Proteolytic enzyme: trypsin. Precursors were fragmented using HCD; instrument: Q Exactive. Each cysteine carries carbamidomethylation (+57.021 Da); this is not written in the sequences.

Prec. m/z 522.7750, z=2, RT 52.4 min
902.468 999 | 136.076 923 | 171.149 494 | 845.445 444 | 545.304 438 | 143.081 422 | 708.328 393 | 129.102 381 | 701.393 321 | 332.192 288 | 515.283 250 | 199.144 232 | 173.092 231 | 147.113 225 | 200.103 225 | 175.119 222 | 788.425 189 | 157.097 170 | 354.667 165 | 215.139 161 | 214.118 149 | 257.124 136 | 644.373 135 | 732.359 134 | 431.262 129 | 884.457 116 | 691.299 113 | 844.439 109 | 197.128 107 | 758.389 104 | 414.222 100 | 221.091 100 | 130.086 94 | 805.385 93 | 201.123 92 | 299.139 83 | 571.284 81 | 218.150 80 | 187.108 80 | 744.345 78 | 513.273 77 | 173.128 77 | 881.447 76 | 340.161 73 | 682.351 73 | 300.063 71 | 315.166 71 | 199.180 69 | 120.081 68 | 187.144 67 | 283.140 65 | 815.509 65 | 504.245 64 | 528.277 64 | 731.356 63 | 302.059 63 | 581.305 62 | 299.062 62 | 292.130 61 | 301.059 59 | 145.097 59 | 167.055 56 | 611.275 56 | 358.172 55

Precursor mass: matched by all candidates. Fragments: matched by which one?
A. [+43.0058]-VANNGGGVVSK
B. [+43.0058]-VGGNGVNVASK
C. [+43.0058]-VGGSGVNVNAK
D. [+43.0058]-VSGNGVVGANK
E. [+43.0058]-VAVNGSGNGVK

C - [+43.0058]-VGGSGVNVNAK. Counting the matched b and y ions gives 4 for A, 7 for B, 13 for C, 5 for D and 6 for E.

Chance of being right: 0.85
Assignments:
902.468	y10
845.445	y9
545.304	y5
143.081	b1
129.102	y1-H2O
701.393	y7
332.192	y3
147.113	y1
200.103	b2
788.425	y8
157.097	int GV
214.118	int VN
257.124	b3
644.373	y6
431.262	y4
884.457	y10-H2O
414.222	y9-H2O(2+)
130.086	y1-NH3
201.123	y2-NH3
218.150	y2
315.166	y3-NH3
528.277	y5-NH3
358.172	int SGVN